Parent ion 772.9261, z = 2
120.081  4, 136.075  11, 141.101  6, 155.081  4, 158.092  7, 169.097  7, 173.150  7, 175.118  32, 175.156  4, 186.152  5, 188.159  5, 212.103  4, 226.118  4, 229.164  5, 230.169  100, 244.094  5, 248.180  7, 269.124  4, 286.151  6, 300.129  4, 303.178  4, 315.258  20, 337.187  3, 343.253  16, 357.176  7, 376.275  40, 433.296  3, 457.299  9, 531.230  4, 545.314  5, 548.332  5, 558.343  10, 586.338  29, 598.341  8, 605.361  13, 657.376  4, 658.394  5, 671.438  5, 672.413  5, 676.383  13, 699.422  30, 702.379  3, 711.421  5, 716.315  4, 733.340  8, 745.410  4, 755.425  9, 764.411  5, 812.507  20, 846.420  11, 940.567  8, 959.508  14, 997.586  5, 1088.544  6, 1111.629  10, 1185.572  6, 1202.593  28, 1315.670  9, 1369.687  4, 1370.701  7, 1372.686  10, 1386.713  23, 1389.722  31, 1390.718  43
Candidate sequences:
* (+229.16)-INELIQGNMQR, probability 0.99
Molecular formula: C62[13C]4H114N19[15N]O20S | Theoretical neutral mass: 1543.8344 Da | Mass error: +2.1 ppm | Share of listed intensity explained: 54% | Cleavages seen: 10 of 10 | Observed mass: 1543.838 Da
Matched peaks:
158.092 y1-NH3
175.118 y1
230.169 tag ion
286.151 y2-NH3
300.129 int QGN
303.178 y2
315.258 a1
343.253 b1
357.176 int NEL
457.299 b2
531.230 y4-NH3
558.343 a3
586.338 b3
699.422 b4
716.315 y6-NH3
733.340 y6
764.411 p-NH3 2+
812.507 b5
846.420 y7
940.567 b6
959.508 y8
997.586 b7
1088.544 y9
1111.629 b8
1185.572 y10-NH3
1202.593 y10

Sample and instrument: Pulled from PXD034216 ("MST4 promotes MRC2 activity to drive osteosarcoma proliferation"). The analysed material came from Homo sapiens. Recorded for this sample: strain: SaOS-2; material: osteosarcoma cells; tmt mix: MST4 overexpression and empty vector control, three replicates each. The digesting enzyme was trypsin. MS/MS on Orbitrap Fusion, fragmentation by HCD.